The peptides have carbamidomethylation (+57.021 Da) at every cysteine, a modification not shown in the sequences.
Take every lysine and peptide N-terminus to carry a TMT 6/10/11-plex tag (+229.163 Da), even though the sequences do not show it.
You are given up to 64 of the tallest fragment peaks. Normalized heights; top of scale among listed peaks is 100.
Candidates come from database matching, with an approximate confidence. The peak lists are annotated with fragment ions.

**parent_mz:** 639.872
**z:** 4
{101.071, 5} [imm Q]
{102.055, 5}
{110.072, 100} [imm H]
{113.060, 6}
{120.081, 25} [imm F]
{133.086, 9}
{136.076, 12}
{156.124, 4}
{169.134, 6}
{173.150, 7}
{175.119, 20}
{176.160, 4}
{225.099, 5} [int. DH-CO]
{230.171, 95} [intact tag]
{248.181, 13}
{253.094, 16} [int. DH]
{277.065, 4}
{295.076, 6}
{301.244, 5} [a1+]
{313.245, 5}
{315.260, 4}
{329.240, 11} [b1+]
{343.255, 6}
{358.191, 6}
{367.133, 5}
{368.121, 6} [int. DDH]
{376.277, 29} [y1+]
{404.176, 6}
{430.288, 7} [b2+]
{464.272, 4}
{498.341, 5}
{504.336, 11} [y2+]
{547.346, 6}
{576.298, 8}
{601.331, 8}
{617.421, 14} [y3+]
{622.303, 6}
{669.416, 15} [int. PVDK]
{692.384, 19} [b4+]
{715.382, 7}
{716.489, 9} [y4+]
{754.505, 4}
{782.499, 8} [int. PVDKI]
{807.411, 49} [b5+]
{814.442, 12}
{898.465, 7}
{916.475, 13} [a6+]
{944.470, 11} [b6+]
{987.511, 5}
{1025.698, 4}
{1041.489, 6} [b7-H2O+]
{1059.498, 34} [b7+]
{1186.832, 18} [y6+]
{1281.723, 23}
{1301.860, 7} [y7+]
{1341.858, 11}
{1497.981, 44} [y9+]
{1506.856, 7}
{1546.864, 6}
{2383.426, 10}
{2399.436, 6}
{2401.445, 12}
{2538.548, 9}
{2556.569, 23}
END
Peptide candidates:
  VTFDDHDPVDKIVLQK (confidence 99%)
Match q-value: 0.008; Source protein: Heterogeneous nuclear ribonucleoproteins A2/B1 (HNRNPA2B1, P22626); Measured neutral mass: 2555.459 Da; Peptide ends: one end was not made by the enzyme; Order taken from the database: F3-D4, P8-V9, K11-I12

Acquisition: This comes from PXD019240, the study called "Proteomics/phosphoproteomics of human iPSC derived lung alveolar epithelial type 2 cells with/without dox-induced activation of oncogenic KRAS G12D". The sample was sourced from Homo sapiens. The sample: strain: iPSC line with NKX2-1 GFP and SFTPC tdTomato reporters; material: iPSC-derived alveolar epithelial type 2 cells; genotype: doxycycline-inducible KRAS G12D in AAVS1; extract: whole proteome; tmt mix: doxycycline vs vehicle. Digestion: trypsin. Note that the instrument was Q Exactive HF-X. Fragments with a clear isotope pattern were recalculated as singly charged ions.